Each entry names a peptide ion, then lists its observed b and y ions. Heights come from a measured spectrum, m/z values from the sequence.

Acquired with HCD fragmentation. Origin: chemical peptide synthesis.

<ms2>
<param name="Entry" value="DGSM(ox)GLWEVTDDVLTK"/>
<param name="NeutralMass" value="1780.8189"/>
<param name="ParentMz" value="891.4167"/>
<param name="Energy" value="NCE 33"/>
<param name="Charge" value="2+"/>
<mz>147.113 173.056 248.160 260.088 361.245 460.313 464.145 575.340 577.229 690.367 763.308 791.415 890.483 1019.526 1205.605 1318.689 1375.710</mz>
<ab>32 15 27 10 32 27 14 28 13 16 10 68 47 74 100 20 23</ab>
<label>"y1" "b2" "y2" "b3" "y3" "y4" "b5" "y5" "b6" "y6" "b7" "y7" "y8" "y9" "y10" "y11" "y12"</label>
</ms2>

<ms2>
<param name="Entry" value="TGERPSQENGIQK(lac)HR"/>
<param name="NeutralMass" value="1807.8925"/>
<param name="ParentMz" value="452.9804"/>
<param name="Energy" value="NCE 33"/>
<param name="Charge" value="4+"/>
<mz>156.593 159.076 175.119 312.178 405.733 444.220 462.754 500.228 512.294 528.739 545.601 569.956 640.353 753.437 756.363 810.458 924.501</mz>
<ab>4 12 36 15 7 6 6 4 38 6 8 10 100 8 6 18 7</ab>
<label>"y2++" "b2" "y1" "y2" "y6++" "b4" "y7++" "b9++" "y3" "b10++" "b14+++" "y14+++" "y4" "y5" "b7" "y6" "y7"</label>
</ms2>

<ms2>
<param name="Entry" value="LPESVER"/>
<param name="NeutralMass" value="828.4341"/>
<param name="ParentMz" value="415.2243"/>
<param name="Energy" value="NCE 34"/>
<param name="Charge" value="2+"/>
<mz>175.119 211.144 304.162 340.187 358.682 403.230 490.262 619.305 716.357</mz>
<ab>27 5 5 1 65 7 87 100 54</ab>
<label>"y1" "b2" "y2" "b3" "y6++" "y3" "y4" "y5" "y6"</label>
</ms2>

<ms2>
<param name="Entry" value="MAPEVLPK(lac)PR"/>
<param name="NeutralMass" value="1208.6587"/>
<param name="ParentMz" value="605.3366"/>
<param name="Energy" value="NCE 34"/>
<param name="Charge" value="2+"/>
<mz>175.119 203.085 272.172 300.138 429.180 472.288 504.298 569.341 682.425 738.385 781.493 910.536 1007.588 1078.625</mz>
<ab>18 1 5 1 1 100 5 41 16 1 19 8 9 1</ab>
<label>"y1" "b2" "y2" "b3" "b4" "y3" "y8++" "y4" "y5" "b7" "y6" "y7" "y8" "y9"</label>
</ms2>

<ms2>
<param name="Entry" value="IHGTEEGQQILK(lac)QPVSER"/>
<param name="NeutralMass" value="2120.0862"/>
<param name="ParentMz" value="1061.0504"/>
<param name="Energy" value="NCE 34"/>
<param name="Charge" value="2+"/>
<mz>175.119 251.150 308.172 391.194 409.219 538.262 587.315 667.305 715.373 852.385 915.489 980.443 1004.508 1028.573 1093.527 1141.658 1206.611 1269.716 1397.775 1406.727 1454.796 1583.839 1712.881 1813.929 1870.950</mz>
<ab>36 99 25 13 12 13 100 15 46 16 39 24 25 51 17 25 11 24 15 12 48 27 16 12 62</ab>
<label>"y1" "b2" "b3" "y3" "b4" "b5" "y5" "b6" "y6" "b8" "y7" "b9" "y17++" "y8" "b10" "y9" "b11" "y10" "y11" "b12" "y12" "y13" "y14" "y15" "y16"</label>
</ms2>

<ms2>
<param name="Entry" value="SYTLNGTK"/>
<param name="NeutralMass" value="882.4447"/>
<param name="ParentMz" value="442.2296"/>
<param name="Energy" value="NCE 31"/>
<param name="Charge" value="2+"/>
<mz>147.113 248.160 251.103 266.658 305.182 317.182 352.150 398.714 419.225 532.309 579.277 633.357 737.346 796.420</mz>
<ab>8 4 18 1 11 2 5 2 24 18 1 100 1 4</ab>
<label>"y1" "y2" "b2" "y5++" "y3" "y6++" "b3" "y7++" "y4" "y5" "b5" "y6" "b7" "y7"</label>
</ms2>

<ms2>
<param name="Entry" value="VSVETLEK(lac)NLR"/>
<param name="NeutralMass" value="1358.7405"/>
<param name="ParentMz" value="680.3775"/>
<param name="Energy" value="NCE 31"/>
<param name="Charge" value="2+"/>
<mz>175.119 187.108 286.176 288.203 402.246 415.219 422.748 473.272 587.327 593.322 602.362 629.350 731.405 758.393 844.489 945.536 1072.552 1074.579 1173.647 1185.636 1260.679</mz>
<ab>38 59 22 11 18 6 4 10 9 10 34 4 66 6 43 100 1 83 17 1 18</ab>
<label>"y1" "b2" "b3" "y2" "y3" "b4" "y6++" "y7++" "y9++" "b10++" "y4" "b6" "y5" "b7" "y6" "y7" "b9" "y8" "y9" "b10" "y10"</label>
</ms2>

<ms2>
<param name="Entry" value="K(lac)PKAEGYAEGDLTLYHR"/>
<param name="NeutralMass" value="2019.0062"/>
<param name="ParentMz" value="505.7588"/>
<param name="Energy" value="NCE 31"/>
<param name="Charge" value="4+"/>
<mz>156.593 175.119 238.124 249.158 298.176 312.178 313.679 342.190 345.190 392.200 401.732 423.721 426.271 444.554 446.554 459.240 459.246 475.241 487.756 497.308 532.255 552.272 552.278 570.286 574.953 587.796 588.325 609.786 626.351 666.328 669.328 683.372 689.373 802.457 846.436 917.473 917.484 923.455 974.505 1103.537 1103.548 1174.585</mz>
<ab>2 85 12 7 9 47 9 12 43 10 16 1 21 16 5 15 15 77 56 37 11 37 37 13 3 34 100 1 32 20 7 96 77 18 33 23 23 1 27 11 11 3</ab>
<label>"y2++" "y1" "y3++" "b4++" "b2" "y2" "b5++" "b6++" "y5++" "y10+++" "y6++" "b7++" "b3" "b12+++" "y11+++" "b8++" "y7++" "y3" "y8++" "b4" "y14+++" "b10++" "y9++" "b15+++" "y15+++" "y10++" "y4" "b11++" "b5" "b12++" "y11++" "b6" "y5" "y6" "b7" "b8" "y7" "b16++" "y8" "b10" "y9" "y10"</label>
</ms2>

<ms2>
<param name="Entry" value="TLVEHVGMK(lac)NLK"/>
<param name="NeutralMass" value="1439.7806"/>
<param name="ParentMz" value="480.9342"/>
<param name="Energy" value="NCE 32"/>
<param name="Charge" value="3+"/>
<mz>147.113 215.139 260.197 314.207 374.240 431.247 434.223 443.250 499.776 564.297 574.356 580.309 613.832 670.374 705.396 762.418 861.486 998.545 1067.555 1127.588</mz>
<ab>65 88 15 8 15 10 4 2 95 11 3 2 92 18 6 100 52 13 1 7</ab>
<label>"y1" "b2" "y2" "b3" "y3" "y7++" "b8++" "b4" "y8++" "y9++" "y4" "b5" "y10++" "y11++" "y5" "y6" "y7" "y8" "b9" "y9"</label>
</ms2>

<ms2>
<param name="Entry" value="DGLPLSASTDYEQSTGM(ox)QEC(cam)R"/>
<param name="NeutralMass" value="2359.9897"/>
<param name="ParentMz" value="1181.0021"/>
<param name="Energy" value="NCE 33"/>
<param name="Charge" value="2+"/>
<mz>173.056 175.119 286.140 383.193 583.309</mz>
<ab>35 80 100 100 34</ab>
<label>"b2" "y1" "b3" "b4" "b6"</label>
</ms2>

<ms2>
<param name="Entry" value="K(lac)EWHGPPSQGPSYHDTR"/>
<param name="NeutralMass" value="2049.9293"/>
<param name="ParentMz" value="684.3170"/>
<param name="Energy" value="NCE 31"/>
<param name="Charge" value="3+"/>
<mz>175.119 264.630 276.167 330.166 346.162 355.666 391.194 404.193 438.204 452.719 466.715 496.235 516.245 528.253 560.265 671.313 691.316 710.326 768.353 778.348 807.378 861.393 875.401 888.392 932.422 991.463 1060.481 1119.522 1176.543 1244.565 1341.618 1398.640 1523.691</mz>
<ab>100 1 33 6 2 7 4 1 4 7 12 5 4 2 2 4 3 11 5 5 2 2 8 3 7 1 4 4 2 2 1 2 1</ab>
<label>"y1" "y4++" "y2" "b2" "y5++" "b5++" "y3" "b6++" "y7++" "b7++" "y8++" "b8++" "b3" "y4" "b9++" "y12++" "y5" "b5" "y14++" "y6" "b6" "y15++" "y7" "b15++" "y8" "b8" "y9" "b9" "b10" "y11" "y12" "y13" "b13"</label>
</ms2>

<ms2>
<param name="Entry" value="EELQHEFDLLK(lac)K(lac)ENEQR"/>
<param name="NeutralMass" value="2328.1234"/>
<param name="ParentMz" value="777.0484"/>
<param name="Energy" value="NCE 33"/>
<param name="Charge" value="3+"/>
<mz>175.119 303.178 438.215 538.273 546.263 637.294 675.306 766.337 875.422 1028.432 1075.538 1141.516 1254.600 1454.716</mz>
<ab>41 27 8 11 41 13 82 18 100 49 80 41 30 17</ab>
<label>"y1" "y2" "y6++" "y7++" "y4" "b5" "y5" "b6" "y6" "b8" "y7" "b9" "b10" "b11"</label>
</ms2>

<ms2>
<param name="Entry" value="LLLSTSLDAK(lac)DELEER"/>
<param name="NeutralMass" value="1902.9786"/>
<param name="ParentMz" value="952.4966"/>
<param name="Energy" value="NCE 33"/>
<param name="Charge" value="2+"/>
<mz>175.119 227.175 304.162 340.259 427.292 433.204 546.288 675.331 790.358 990.474 1061.511 1176.538 1289.622 1376.654 1477.702 1564.734 1677.818</mz>
<ab>52 97 27 8 8 15 14 25 50 31 84 100 53 70 48 71 25</ab>
<label>"y1" "b2" "y2" "b3" "b4" "y3" "y4" "y5" "y6" "y7" "y8" "y9" "y10" "y11" "y12" "y13" "y14"</label>
</ms2>

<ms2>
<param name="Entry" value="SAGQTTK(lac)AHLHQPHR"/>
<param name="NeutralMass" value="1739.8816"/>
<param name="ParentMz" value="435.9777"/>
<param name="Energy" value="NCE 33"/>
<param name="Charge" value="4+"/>
<mz>159.076 175.119 337.678 394.220 409.231 498.268 537.289 598.326 648.850 674.348 699.373 787.432 924.491</mz>
<ab>70 70 15 17 100 40 37 31 75 66 83 64 33</ab>
<label>"b2" "y1" "y5++" "y6++" "y3" "y8++" "y4" "y9++" "y10++" "y5" "y11++" "y6" "y7"</label>
</ms2>